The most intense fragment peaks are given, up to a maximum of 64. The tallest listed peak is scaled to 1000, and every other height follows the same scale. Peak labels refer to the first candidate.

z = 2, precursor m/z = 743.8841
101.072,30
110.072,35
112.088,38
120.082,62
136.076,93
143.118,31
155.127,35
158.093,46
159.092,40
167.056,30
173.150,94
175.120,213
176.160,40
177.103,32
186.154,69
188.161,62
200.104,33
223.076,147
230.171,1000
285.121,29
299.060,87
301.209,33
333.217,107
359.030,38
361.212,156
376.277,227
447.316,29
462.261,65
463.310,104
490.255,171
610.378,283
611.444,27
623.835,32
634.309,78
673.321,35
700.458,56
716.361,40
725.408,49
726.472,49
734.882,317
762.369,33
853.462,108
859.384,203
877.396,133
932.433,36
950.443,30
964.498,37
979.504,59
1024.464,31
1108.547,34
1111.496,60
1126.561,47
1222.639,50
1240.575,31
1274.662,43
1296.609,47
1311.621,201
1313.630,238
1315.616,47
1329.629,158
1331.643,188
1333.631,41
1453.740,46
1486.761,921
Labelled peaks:
y1+ +K[TMT6plex] 376.277
y2+ +S 463.310
y3+ +F 610.378
y4+ +D 725.408
y6+ +GA 853.462
b3+ +[TMT6plex]-M[Oxidation]EQ 634.309
b5+ +GA 762.369
b6+ +D 877.396
b7+ +F 1024.464
b8+ +S 1111.496
y7-NH3+ 964.498
b4-H2O+ 673.321
b6-H2O+ 859.384
prec-H2O++ 734.882
prec+ 1486.761
Q immonium 101.072
F immonium 120.082
intact tag 230.171
Peptide: [TMT6plex]-M[Oxidation]EQGADFSK[TMT6plex]
Estimated probability: 99%
PTMs: a TMT 6/10/11-plex tag on the N-terminus, oxidation on M1 and a TMT 6/10/11-plex tag on K9
Molecular formula: C58[13C]8H105N13[15N]2O21S
Bond coverage: 5 of 8
Source protein: ABC-type transporter, periplasmic component: HAAT family (livK2, Q0K7B6)
Measured neutral mass: 1485.754 Da

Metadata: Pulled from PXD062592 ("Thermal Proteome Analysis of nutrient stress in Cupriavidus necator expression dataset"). Sample source (organism): Cupriavidus necator H16. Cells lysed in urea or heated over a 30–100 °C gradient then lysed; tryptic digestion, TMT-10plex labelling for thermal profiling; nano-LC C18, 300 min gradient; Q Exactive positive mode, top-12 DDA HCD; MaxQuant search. Proteolysis: trypsin. The data come from Q Exactive. Fragment m/z values are singly charged equivalents where a charge could be assigned, and as recorded otherwise.